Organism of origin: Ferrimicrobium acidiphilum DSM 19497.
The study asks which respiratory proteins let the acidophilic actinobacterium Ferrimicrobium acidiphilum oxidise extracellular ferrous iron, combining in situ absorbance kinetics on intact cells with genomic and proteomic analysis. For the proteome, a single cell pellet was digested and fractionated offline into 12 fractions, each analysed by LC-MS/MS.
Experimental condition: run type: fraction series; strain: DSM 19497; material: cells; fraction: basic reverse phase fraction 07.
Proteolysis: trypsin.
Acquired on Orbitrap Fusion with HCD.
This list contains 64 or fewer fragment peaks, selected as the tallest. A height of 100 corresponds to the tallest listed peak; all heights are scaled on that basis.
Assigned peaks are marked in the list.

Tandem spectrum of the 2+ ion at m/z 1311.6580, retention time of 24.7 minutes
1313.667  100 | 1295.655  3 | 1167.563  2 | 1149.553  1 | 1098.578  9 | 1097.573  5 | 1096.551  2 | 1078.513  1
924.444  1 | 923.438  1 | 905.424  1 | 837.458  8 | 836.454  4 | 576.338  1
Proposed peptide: not identified
Observed mass: 2621.301 Da